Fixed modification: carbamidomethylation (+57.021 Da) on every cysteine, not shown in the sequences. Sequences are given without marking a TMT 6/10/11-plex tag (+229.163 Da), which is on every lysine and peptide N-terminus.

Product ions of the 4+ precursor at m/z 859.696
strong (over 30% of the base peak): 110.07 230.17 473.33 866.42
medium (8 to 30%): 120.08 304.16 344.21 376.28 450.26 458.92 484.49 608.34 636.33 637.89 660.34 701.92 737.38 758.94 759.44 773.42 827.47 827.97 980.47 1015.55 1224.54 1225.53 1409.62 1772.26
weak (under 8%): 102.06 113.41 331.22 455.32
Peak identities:
376.28  y1
473.33  y2
637.89  y7^2
701.92  y8^2
758.94  y9^2
827.47  y10^2
450.26  b2
636.33  b3
737.38  b4
866.42  b5
980.47  b6
1224.54  b8
1409.62  b10
455.32  y2-H2O
608.34  a3
102.06  imm E
110.07  imm H
120.08  imm F
230.17  tag ion
827.97  y10^2 13C
1225.53  b8 13C
Suggested sequence: YGWTENEDGQIFIHNQEESVKPK, confident
Modified residues: only the fixed ones
Explained intensity: 78%
Bonds covered: 13 of 22
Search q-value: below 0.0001
Source protein: Eukaryotic translation initiation factor 3 subunit K (eif3k, Q567V6)
Residues: 178-200
Organism: Danio rerio
Order taken from the database: Y1-G2, E7-D8, G9-Q10, I11-I13, E17-K21

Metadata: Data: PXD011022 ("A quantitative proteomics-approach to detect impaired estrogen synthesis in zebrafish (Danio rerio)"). Material from Danio rerio was analysed. Experimental condition: material: testis; time: 21 days exposure. Enzyme: trypsin. MS used: Q Exactive.